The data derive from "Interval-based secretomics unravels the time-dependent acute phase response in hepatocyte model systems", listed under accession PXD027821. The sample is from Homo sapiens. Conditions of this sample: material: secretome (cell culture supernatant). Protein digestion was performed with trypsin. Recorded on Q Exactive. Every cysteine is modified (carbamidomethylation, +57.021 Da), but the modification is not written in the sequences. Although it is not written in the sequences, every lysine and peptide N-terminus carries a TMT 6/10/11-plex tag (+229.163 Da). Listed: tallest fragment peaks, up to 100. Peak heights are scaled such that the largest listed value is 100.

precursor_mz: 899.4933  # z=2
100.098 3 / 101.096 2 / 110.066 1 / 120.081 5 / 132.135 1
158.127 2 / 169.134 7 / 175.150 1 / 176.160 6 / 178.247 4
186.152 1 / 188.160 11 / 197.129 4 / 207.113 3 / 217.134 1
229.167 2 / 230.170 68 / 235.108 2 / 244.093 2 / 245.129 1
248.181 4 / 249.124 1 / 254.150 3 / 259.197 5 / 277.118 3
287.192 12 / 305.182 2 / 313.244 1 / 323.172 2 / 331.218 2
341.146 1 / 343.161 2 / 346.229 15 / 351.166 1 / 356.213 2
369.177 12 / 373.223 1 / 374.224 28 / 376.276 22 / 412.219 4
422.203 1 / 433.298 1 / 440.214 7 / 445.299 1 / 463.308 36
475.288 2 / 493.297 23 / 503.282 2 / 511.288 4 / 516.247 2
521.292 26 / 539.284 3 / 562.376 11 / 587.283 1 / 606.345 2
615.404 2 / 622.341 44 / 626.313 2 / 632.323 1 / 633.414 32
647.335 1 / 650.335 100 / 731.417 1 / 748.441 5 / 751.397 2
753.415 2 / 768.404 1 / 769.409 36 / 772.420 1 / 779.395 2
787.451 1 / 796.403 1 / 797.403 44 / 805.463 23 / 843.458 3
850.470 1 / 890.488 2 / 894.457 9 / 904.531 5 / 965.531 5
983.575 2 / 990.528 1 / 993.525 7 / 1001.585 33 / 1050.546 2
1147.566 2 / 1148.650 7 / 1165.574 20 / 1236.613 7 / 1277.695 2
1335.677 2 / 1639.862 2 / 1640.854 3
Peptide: GSFEFPVGDAVSK
Confidence: 0.99
Alternatives: nothing close
Monoisotopic mass: 1796.9714 Da
Mass error: +0.3 ppm
Matched intensity: 89%
Measured neutral mass: 1796.972 Da
Stretches of unproven order: none
Ion assignments: 120.081 [imm(F)], 169.134 [int PV-28], 197.129 [int PV], 207.113 [int SF-28], 217.134 [int FP-28], 230.170 [whole tag], 235.108 [int SF], 244.093 [int GDA], 245.129 [int FP], 249.124 [int FE-28], 254.150 [int PVG], 259.197 [a_1], 277.118 [int FE], 287.192 [b_1], 343.161 [int VGDA], 346.229 [a_2], 356.213 [b_2-18], 369.177 [int PVGD], 374.224 [b_2], 376.276 [y_1], 440.214 [int PVGDA], 445.299 [y_2-18], 463.308 [y_2], 493.297 [a_3], 503.282 [b_3-18], 521.292 [b_3], 539.284 [int PVGDAV], 562.376 [y_3], 615.404 [y_4-18], 622.341 [a_4], 632.323 [b_4-18], 633.414 [y_4], 650.335 [b_4], 731.417 [y_5-17], 748.441 [y_5], 769.409 [a_5], 779.395 [b_5-18], 787.451 [y_6-18], 797.403 [b_5], 805.463 [y_6], 890.488 [precursor-18(2+)], 894.457 [b_6], 904.531 [y_7], 965.531 [a_7], 983.575 [y_8-18], 993.525 [b_7], 1001.585 [y_8], 1050.546 [b_8], 1147.566 [b_9-18], 1148.650 [y_9], 1165.574 [b_9], 1236.613 [b_10], 1277.695 [y_10], 1335.677 [b_11]